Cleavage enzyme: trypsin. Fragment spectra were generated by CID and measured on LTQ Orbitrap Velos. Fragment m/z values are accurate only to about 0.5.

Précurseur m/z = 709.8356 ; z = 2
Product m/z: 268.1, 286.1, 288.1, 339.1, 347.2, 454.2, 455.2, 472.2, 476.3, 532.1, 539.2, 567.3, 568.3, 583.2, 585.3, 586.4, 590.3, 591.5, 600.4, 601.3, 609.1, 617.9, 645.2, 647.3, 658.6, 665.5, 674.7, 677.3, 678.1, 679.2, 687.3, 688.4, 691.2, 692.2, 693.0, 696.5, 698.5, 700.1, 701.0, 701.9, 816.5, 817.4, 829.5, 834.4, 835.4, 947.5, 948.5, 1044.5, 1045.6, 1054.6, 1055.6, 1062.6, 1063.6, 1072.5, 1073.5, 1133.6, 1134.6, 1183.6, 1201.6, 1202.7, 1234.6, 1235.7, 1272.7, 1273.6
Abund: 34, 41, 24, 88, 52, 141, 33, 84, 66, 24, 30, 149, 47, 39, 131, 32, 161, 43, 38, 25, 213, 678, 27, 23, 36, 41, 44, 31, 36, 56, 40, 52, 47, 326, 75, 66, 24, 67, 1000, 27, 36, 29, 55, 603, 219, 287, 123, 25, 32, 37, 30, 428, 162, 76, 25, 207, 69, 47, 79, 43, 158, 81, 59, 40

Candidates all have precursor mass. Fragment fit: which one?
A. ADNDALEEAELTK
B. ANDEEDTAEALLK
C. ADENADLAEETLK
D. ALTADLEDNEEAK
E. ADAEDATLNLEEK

Pick D, ALTADLEDNEEAK.

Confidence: firm
Peak identities: 286.1 (b3); 339.1 (b4-H2O); 347.2 (y3); 454.2 (b5-H2O); 472.2 (b5); 476.3 (y4); 567.3 (y10 2+ or b6-H2O); 585.3 (b6); 586.4 (b6 isotope); 590.3 (y5); 591.5 (y5 isotope); 609.1 (y11-H2O 2+); 617.9 (y11 2+); 687.3 (y6-H2O); 688.4 (y6-NH3); 696.5 (b7-H2O); 701.0 (prec-H2O 2+); 829.5 (b8); 834.4 (y7); 835.4 (y7 isotope); 947.5 (y8); 948.5 (y8 isotope); 1054.6 (b10-H2O); 1062.6 (y9); 1063.6 (y9 isotope); 1072.5 (b10); 1073.5 (b10 isotope); 1133.6 (y10); 1134.6 (y10 isotope); 1183.6 (b11-H2O); 1201.6 (b11); 1202.7 (b11 isotope); 1234.6 (y11); 1235.7 (y11 isotope); 1272.7 (b12); 1273.6 (b12 isotope)